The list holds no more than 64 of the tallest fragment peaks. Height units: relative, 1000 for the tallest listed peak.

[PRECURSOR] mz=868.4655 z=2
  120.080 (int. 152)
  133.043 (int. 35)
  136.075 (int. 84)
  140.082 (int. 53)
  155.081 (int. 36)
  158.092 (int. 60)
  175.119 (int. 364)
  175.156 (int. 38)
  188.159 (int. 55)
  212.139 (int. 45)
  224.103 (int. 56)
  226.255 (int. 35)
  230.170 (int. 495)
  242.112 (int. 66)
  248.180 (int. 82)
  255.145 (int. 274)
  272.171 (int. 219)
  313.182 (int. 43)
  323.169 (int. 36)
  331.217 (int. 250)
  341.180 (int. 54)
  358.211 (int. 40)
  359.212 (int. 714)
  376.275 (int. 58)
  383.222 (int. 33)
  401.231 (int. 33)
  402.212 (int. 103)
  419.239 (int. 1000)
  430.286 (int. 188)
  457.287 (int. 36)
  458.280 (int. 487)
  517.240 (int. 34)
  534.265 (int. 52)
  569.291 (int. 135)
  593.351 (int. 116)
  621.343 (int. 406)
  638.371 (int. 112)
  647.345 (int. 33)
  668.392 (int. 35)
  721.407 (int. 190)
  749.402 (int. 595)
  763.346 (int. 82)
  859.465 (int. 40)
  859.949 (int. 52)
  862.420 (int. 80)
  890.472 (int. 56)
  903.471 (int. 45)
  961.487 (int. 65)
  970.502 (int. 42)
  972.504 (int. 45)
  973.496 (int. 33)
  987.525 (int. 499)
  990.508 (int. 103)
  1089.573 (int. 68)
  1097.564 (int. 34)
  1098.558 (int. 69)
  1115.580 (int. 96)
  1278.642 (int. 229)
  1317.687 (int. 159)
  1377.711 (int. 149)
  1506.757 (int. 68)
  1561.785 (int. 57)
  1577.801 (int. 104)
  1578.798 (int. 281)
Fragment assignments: y1 175.119, y2 272.171, y3 419.239, y4 534.265, y5 647.345, y8 890.472, y9 987.525, y10 1115.580, y11 1278.642, y12 1377.711, b1 359.212, b2 458.280, b3 621.343, b4 749.402, b6 903.471, b7 990.508, b8 1089.573, b10 1317.687, y1-NH3 158.092, y2-NH3 255.145, y3-H2O 401.231, y3-NH3 402.212, y4-NH3 517.240, y9-NH3 970.502, y10-H2O 1097.564, y10-NH3 1098.558, b7-H2O 972.504, a1 331.217, a2 430.286, a3 593.351, a4 721.407, precursor-NH3++ 859.949, int. PG 155.081, int. PGS-H2O 224.103, int. PGS 242.112, int. PGSV 341.180, int. PGSVLD 569.291, Imm-F 120.080, Imm-Y 136.075, intact tag 230.170
Sequence: (tmt)-EVYQPGSVLDFPR
Match confidence: 99%
Molecular formula: C77[13C]4H123N18[15N]O23; Theoretical neutral mass: 1734.9144 Da; Mass error: +1.2 ppm; Backbone bonds with an ion: 12 of 12; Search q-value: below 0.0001; Protein match: Guanine nucleotide-binding protein-like 1 (GNL1, P36915); Position in protein: 119-131; Measured neutral mass: 1734.916 Da

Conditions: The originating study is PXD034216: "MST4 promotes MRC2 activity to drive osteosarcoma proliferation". Sample from Homo sapiens. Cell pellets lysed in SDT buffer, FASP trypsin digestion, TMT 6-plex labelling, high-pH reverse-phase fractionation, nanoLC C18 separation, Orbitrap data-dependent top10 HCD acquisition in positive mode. Conditions of this sample: strain: SaOS-2; material: osteosarcoma cells; tmt mix: MST4 overexpression and empty vector control, three replicates each. Digestion protease: trypsin. Spectra were acquired by HCD fragmentation; the instrument was Orbitrap Fusion.